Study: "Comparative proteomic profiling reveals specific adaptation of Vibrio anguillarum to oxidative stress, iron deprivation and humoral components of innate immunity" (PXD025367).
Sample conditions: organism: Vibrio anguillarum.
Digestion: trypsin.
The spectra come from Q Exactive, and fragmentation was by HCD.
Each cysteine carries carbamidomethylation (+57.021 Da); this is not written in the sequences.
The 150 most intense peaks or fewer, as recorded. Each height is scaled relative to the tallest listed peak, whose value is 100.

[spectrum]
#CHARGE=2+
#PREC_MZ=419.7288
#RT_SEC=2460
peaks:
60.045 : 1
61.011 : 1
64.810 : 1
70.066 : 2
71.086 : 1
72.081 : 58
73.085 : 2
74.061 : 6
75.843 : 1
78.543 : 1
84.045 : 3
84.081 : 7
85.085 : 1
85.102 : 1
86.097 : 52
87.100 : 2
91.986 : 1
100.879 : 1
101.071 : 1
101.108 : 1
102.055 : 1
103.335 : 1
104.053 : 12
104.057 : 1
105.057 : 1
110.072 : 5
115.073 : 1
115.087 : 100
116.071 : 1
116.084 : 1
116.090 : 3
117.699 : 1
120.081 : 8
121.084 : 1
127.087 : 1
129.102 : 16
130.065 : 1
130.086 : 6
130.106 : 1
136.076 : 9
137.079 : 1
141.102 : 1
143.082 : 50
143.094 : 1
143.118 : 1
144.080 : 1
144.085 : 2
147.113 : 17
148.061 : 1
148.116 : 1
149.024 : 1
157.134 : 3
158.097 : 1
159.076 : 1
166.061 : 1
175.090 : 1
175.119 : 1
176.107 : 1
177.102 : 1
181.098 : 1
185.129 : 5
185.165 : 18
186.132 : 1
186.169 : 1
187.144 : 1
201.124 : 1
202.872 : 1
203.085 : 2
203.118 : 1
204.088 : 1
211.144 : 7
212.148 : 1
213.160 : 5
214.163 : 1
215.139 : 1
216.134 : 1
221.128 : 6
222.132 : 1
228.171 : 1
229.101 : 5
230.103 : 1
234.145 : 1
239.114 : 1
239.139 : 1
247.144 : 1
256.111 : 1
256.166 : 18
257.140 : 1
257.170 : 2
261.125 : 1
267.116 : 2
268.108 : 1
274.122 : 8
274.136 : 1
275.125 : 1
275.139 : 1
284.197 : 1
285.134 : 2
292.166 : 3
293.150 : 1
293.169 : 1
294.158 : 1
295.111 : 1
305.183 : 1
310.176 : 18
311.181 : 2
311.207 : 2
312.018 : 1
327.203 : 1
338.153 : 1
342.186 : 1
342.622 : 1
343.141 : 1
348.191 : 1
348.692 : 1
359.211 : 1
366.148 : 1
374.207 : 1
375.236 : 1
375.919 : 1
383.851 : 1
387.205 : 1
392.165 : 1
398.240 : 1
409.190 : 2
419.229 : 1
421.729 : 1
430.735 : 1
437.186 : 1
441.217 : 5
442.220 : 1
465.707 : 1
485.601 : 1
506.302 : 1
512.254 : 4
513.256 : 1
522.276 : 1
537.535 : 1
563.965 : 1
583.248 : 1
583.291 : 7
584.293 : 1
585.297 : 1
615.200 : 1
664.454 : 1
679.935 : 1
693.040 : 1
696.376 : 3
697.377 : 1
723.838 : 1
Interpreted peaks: 147.113 y1, 310.176 y2, 441.217 y3, 512.254 y4, 583.291 y5, 696.376 y6, 143.082 b1, 256.166 b2, 327.203 b3, 398.240 b4, 129.102 y1-H2O, 130.086 y1-NH3, 292.166 y2-H2O, 293.150 y2-NH3, 115.087 a1, 228.171 a2, 157.134 internal LA-CO, 175.090 internal AM-CO, 185.129 internal LA, 203.085 internal AM, 267.116 internal MY-CO, 274.122 internal AAM, 295.111 internal MY, 366.148 internal AMY, 387.205 internal LAAM, 437.186 internal AAMY, 72.081 immonium V, 84.081 immonium K-NH3, 86.097 immonium L/I, 101.108 immonium K, 104.053 immonium M, 136.076 immonium Y, 73.085 immonium V+i, 85.085 immonium K-NH3+i, 87.100 immonium L/I+i, 105.057 immonium M+i, 116.090 a1+i, 130.106 y1-H2O+i, 137.079 immonium Y+i, 148.116 y1+i, 186.132 internal LA+i, 204.088 internal AM+i, 257.170 b2+i, 275.125 internal AAM+i, 293.169 y2-H2O+i, 311.181 y2+i, 442.220 y3+i, 513.256 y4+i, 584.293 y5+i, 585.297 y5+2i, 697.377 y6+i
Leading candidate: [+43.0058]-VLAAMYK
Probability correct: 90%
Monoisotopic mass: 837.4419 Da | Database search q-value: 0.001 | Residues whose order the peaks leave open: none